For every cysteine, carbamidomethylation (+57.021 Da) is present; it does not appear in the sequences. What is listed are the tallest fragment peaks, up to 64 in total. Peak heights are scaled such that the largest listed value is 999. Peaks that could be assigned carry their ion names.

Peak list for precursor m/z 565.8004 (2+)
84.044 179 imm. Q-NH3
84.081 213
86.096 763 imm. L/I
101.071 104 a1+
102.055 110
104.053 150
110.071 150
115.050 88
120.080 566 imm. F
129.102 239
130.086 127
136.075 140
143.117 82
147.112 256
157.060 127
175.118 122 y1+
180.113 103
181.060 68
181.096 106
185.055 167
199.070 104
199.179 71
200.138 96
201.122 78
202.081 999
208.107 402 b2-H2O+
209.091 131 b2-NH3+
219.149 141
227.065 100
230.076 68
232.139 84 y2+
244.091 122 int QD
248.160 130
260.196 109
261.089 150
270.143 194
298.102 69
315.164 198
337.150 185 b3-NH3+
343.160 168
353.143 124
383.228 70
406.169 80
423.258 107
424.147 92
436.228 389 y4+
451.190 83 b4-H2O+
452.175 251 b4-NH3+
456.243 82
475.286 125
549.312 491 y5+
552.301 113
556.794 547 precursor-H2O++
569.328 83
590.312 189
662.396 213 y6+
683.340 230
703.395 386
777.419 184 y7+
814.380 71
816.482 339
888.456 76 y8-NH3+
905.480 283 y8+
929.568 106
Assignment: QPQDILGFGR (99%)
PTMs: none | Elemental formula: C50H79N15O15 | Mass error: -1.6 ppm | Explained intensity: 43% | Precursor neutral mass: 1129.586 Da | Order not shown by the fragments: Q1-P2, G7-F8

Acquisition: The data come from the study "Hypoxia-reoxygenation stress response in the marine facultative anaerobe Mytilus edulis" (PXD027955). The sample under study is from Mytilus edulis. Experimental condition: material: digestive gland mitochondria; extract: phosphoprotein enrichment; treatment: normoxic control. The peptides come from proteins digested with trypsin. These spectra were measured on Q Exactive.